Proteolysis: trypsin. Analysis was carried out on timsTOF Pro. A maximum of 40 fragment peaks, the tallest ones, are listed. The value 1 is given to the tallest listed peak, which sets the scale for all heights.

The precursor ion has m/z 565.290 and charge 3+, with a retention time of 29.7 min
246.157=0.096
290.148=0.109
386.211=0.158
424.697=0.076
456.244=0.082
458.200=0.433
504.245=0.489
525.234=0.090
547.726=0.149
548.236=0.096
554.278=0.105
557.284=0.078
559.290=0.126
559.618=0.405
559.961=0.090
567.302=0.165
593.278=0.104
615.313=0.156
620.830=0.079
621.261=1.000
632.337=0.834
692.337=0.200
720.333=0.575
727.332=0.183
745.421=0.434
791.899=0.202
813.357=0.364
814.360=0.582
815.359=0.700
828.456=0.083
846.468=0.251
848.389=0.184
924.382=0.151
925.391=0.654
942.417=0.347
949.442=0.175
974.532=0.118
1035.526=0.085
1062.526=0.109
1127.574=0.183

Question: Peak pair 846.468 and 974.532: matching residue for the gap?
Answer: The residue matching the gap of 128.064 is glutamine (Q), residue mass 128.059.

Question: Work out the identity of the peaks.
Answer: 246.157 -> y2 +AR, 504.245 -> y4 +EE, 632.337 -> y5 +K, 745.421 -> y6 +L, 846.468 -> y7 +T, 974.532 -> y8 +Q, 458.200 -> b4, 621.261 -> b5 +Y, 720.333 -> b6 +V, 848.389 -> b7 +Q, 424.697 -> b7++, 949.442 -> b8 +T, 1062.526 -> b9 +L, 615.313 -> y5-NH3, 828.456 -> y7-H2O, 692.337 -> a6, 559.290 -> parent-H2O+++, 559.618 -> parent-NH3+++

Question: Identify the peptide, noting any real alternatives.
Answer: ARDDYVQTLKEEAR
Confidence: confident

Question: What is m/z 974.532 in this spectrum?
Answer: m/z 974.532 represents y8, namely the last 8 residues (QTLKEEAR), charge 1+.

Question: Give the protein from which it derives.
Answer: V-type proton ATPase subunit E (XAT740_LOCUS41783, A0A815VHY7, Adineta ricciae), residues 86 to 99; it is shared, with other genes numbering 1.

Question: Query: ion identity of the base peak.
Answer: The identity of the m/z 621.261 peak is b5: the first 5 residues (ARDDY), charge 1+.